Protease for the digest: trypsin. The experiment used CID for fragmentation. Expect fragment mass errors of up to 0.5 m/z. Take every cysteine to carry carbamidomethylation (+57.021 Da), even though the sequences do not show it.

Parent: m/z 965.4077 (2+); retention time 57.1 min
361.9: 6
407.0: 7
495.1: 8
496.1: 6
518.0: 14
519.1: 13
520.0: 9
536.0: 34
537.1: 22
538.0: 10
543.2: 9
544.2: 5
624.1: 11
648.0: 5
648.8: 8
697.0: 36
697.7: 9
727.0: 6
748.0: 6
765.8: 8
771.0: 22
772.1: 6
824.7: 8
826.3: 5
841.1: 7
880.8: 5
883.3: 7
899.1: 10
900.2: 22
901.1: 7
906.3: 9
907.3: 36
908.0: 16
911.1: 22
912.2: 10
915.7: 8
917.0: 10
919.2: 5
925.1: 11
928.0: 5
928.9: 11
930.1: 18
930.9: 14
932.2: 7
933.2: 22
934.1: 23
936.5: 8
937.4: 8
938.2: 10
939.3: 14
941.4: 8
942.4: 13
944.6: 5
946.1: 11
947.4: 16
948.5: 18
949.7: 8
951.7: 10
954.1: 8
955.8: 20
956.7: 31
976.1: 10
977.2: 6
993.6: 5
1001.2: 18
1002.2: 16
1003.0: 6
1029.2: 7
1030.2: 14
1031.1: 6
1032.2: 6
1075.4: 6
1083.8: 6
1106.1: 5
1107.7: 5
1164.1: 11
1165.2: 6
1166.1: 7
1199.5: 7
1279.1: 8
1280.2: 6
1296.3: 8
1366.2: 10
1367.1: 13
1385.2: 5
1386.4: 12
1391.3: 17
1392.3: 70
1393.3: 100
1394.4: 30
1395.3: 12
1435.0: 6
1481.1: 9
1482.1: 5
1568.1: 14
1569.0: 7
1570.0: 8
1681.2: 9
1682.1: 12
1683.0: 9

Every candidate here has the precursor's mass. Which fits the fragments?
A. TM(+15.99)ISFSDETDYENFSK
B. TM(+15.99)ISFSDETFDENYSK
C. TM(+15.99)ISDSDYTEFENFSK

C

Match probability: 0.98
Identified fragments: a5 536.0 | b8-H2O 911.1 | y7 900.2 | y6 771.0 | y8 1001.2 | b9 1030.2 | y9 1164.1 | y5 624.1 | y11 1366.2 | b8-H2O iso1 912.2 | y4 495.1 | y7-NH3 883.3 | y7 iso1 901.1 | y14²⁺ 841.1 | y9 iso1 1165.2 | b3 361.9 | b9 iso1 1031.1 | y6 iso1 772.1 | b7-H2O 748.0